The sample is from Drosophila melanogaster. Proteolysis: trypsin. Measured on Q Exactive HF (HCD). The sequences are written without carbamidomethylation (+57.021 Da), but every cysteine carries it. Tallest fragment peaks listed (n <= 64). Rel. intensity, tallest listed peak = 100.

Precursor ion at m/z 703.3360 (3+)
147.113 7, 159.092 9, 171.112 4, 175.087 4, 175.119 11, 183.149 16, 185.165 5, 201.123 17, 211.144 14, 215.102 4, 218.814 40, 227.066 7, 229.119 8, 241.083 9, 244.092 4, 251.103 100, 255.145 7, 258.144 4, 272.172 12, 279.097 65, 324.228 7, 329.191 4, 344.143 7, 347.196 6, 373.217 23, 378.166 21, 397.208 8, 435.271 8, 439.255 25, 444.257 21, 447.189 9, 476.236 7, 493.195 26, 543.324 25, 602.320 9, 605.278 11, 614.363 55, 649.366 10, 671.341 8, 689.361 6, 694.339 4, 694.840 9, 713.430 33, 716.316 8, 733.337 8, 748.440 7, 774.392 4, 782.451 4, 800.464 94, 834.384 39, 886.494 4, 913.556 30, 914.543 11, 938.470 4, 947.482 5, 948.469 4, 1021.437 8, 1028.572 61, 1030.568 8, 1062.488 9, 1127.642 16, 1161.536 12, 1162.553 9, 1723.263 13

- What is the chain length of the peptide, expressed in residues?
  18 residues in total.

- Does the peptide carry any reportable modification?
  No, there is none to report.

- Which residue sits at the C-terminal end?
  Lysine (K)

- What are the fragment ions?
  147.11 y1, 347.20 y3, 476.24 y4, 605.28 y5, 733.34 y6, 834.38 y7, 1062.49 y9, 211.14 b2, 324.23 b3, 439.26 b4, 602.32 b5, 1161.54 b10, 258.14 y2-H2O, 716.32 y6-NH3, 671.34 b6-H2O, 183.15 a2

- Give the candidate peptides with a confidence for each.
    PILDYSVEEDITQEEAEK [secure, 99%]

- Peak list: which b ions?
  b2, b3, b4, b5 and b10.